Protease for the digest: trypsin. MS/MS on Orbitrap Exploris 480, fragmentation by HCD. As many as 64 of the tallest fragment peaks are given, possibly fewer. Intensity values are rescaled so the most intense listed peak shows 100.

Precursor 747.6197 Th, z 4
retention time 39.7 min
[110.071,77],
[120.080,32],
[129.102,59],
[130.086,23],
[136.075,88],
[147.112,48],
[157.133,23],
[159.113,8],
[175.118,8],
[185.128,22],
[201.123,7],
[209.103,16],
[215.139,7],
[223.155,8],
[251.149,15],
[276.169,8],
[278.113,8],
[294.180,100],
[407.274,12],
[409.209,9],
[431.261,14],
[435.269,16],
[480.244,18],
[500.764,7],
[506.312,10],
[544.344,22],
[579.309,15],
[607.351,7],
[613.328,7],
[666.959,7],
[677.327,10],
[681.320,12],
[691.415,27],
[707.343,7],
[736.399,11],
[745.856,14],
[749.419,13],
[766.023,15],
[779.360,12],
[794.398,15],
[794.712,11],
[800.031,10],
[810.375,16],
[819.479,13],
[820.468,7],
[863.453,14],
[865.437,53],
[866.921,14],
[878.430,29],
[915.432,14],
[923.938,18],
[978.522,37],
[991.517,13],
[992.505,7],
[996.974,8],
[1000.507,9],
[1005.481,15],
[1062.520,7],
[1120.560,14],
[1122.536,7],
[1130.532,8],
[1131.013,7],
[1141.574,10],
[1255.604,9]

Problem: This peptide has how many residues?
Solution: 26 amino acid residues.

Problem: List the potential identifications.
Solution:
1. ALLHATEELYNLEHSHEHNGIVADFK - 0.99

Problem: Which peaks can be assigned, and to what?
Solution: 147.112 y1 +K, 294.180 y2 +F, 409.209 y3 +D, 480.244 y4 +A, 579.309 y5 +V, 749.419 y7 +GI, 863.453 y8 +N, 1000.507 y9 +H, 500.764 y9 2+, 677.327 y12 2+ +SHE, 745.856 y13 2+ +H, 810.375 y14 2+ +E, 866.921 y15 2+ +L, 923.938 y16 2+ +N, 1005.481 y17 2+ +Y, 185.128 b2 +AL, 435.269 b4 +LH, 506.312 b5 +A, 607.351 b6 +T, 736.399 b7 +E, 865.437 b8 +E, 978.522 b9 +L, 1141.574 b10 +Y, 766.023 b20 3+, 129.102 y1-H2O, 130.086 y1-NH3, 276.169 y2-H2O, 915.432 y16-NH3 2+, 996.974 y17-NH3 2+, 157.133 a2, 407.274 a4, 209.103 int. HA, 223.155 int. LH-CO, 251.149 int. LH, 278.113 int. YN, 110.071 H immonium, 120.080 F immonium, 136.075 Y immonium